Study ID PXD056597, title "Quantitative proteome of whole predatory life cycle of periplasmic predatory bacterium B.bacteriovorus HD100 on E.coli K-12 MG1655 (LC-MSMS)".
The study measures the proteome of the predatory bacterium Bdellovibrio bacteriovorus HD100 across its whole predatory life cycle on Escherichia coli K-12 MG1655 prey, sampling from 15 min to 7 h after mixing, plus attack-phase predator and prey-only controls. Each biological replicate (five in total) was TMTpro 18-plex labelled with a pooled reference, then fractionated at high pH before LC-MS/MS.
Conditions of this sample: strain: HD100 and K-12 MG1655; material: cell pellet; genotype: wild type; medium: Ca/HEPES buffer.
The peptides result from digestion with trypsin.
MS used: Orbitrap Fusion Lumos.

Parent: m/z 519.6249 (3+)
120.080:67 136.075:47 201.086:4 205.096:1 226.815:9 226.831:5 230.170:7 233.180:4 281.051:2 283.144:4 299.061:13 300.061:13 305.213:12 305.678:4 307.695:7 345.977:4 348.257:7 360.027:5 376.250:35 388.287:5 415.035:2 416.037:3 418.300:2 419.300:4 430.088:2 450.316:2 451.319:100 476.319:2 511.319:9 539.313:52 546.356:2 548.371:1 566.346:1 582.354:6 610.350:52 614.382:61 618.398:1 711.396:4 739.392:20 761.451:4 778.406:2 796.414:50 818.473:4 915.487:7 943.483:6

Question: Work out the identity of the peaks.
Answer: y_1 at 451.319; y_2 at 614.382; y_2²⁺ at 307.695; y_3 at 761.451; y_4 at 818.473; b_1 at 376.250; b_2 at 539.313; b_3 at 610.350; b_4 at 739.392; b_5 at 796.414; b_6 at 943.483; b_5-H2O at 778.406; a_1 at 348.257; a_2 at 511.319; a_3 at 582.354; a_4 at 711.396; a_6 at 915.487; internal AE at 201.086; internal GF at 205.096; imm F at 120.080; imm Y at 136.075; whole tag at 305.213

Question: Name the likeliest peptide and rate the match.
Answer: (tmtpro)-AYAEGFYK(tmtpro) 0.99